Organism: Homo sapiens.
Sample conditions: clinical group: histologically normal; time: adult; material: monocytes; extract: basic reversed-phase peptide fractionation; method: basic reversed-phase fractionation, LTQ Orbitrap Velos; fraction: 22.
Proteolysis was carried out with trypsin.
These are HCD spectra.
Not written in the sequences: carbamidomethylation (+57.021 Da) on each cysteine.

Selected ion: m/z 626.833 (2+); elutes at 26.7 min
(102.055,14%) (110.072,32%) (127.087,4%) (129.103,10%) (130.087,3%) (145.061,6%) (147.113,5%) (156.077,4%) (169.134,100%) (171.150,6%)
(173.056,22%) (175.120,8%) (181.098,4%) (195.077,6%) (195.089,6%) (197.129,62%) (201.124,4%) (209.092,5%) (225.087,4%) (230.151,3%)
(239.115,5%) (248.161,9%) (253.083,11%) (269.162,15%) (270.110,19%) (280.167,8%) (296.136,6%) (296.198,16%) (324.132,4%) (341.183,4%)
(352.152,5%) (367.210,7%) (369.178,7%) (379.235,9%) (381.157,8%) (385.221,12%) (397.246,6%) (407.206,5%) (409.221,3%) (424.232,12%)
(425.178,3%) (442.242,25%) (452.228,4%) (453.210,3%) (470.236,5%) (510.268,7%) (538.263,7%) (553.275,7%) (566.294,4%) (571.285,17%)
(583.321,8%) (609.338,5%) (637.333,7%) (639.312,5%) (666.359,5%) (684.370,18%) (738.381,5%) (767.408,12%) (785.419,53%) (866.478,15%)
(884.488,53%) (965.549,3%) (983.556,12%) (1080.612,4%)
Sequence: (carb)-EPVVTLEGHTK (prob. 99%)
PTMs: carbamylation on the N-terminus | Monoisotopic mass: 1251.6459 Da | Share of listed intensity explained: 78% | Bond coverage: 10 of 10 | Protein: Coronin-1A (CORO1A, P31146) | Position in protein: 122-132 | Residues the ladder does not order: none
Fragment annotation: y1 at 147.11, y2 at 248.16, y3 at 385.22, y4 at 442.24, y5 at 571.29, y6 at 684.37, y7 at 785.42, y8 at 884.49, y9 at 983.56, y10 at 1080.61, b1 at 173.06, b2 at 270.11, b3 at 369.18, y1-H2O at 129.10, y1-NH3 at 130.09, y2-H2O at 230.15, y3-H2O at 367.21, y4-H2O at 424.23, y5-H2O at 553.28, y6-H2O at 666.36, y7-H2O at 767.41, y8-H2O at 866.48, y9-H2O at 965.55, a1 at 145.06, a3 at 341.18, PV-CO internal at 169.13, GH internal at 195.09, PV internal at 197.13, VT internal at 201.12, HT internal at 239.12, GHT internal at 296.14, PVV internal at 296.20, EGH internal at 324.13, PVVT internal at 397.25, EGHT internal at 425.18, imm. E at 102.06, imm. H at 110.07